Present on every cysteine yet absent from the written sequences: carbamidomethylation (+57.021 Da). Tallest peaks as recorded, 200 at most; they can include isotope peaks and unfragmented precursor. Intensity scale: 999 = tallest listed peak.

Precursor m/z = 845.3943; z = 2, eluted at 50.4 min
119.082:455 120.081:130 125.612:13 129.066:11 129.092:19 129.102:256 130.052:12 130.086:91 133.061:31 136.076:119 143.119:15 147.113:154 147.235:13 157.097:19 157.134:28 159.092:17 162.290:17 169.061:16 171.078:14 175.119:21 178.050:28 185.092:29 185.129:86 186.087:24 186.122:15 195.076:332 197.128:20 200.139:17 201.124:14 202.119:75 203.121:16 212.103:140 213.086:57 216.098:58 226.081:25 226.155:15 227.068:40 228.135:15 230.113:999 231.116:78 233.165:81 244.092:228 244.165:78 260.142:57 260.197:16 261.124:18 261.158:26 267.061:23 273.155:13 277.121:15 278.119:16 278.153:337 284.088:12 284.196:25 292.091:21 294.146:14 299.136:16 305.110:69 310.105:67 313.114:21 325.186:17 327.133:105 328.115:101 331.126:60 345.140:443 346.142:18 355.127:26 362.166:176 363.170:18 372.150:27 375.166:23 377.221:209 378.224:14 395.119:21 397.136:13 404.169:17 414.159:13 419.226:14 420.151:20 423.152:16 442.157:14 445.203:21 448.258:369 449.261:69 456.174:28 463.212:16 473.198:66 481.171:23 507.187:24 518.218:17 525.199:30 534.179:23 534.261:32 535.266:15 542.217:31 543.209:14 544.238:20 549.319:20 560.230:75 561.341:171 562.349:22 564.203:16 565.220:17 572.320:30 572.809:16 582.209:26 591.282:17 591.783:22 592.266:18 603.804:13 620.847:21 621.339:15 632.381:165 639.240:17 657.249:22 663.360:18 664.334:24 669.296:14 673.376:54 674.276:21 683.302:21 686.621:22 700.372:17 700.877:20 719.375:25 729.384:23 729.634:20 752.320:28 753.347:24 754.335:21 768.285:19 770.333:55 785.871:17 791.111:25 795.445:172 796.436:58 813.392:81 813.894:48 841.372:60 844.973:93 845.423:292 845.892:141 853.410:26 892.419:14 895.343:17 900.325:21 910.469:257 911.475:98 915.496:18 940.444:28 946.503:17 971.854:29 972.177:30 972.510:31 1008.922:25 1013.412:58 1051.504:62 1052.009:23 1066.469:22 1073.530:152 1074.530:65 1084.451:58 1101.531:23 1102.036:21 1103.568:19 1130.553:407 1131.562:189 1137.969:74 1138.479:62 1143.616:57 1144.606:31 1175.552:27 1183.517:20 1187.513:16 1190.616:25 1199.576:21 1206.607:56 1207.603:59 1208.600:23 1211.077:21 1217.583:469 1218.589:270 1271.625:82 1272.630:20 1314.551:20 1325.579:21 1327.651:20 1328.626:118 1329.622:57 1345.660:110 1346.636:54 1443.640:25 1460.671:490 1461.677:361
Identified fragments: 147.113 -> y1, 278.153 -> y2, 377.221 -> y3, 448.258 -> y4, 561.341 -> y5, 632.381 -> y6, 795.445 -> y7, 910.469 -> y8, 1073.530 -> y9, 1130.553 -> y10, 1217.583 -> y11, 1460.671 -> y13, 230.113 -> b2, 345.140 -> b3, 473.198 -> b4, 560.230 -> b5, 895.343 -> b8, 129.102 -> y1-H2O, 130.086 -> y1-NH3, 260.142 -> y2-H2O, 261.124 -> y2-NH3, 1199.576 -> y11-H2O, 1328.626 -> y12-NH3, 1443.640 -> y13-NH3, 212.103 -> b2-H2O, 213.086 -> b2-NH3, 327.133 -> b3-H2O, 328.115 -> b3-NH3, 456.174 -> b4-NH3, 542.217 -> b5-H2O, 543.209 -> b5-NH3, 202.119 -> a2, 445.203 -> a4, 157.134 -> internal AL-CO, 185.129 -> internal AL, 203.121 -> internal VM-CO, 216.098 -> internal QS, 231.116 -> internal VM, 244.092 -> internal QD, 284.196 -> internal LAV, 313.114 -> internal DQS-H2O, 331.126 -> internal DQS, 372.150 -> internal QDQ, 419.226 -> internal YALA, 423.152 -> internal SGYD, 442.157 -> internal YDY, 136.076 -> immonium Y, 346.142 -> b3 isotope, 378.224 -> y3 isotope, 449.261 -> y4 isotope, 562.349 -> y5 isotope, 911.475 -> y8 isotope, 1074.530 -> y9 isotope, 1131.562 -> y10 isotope, 1218.589 -> y11 isotope, 1329.622 -> y12-NH3 isotope, 1461.677 -> y13 isotope
Ranked matches:
* TQDQSGYDYALAVMK, near certain
Theoretical neutral mass: 1688.7716 Da | Precursor error: +1.5 ppm | Cleavages seen: 13 of 14 | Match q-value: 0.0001 | Organism: Psylliodes chrysocephalus | Precursor neutral mass: 1688.774 Da | Residues the ladder does not order: T1-Q2

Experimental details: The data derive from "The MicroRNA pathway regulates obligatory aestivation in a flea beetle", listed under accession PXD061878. The sample was taken from Psylliodes chrysocephalus. Sample conditions: material: whole body, adult females (pool of 4). The digesting enzyme was trypsin. Data were collected with HCD fragmentation on Q Exactive.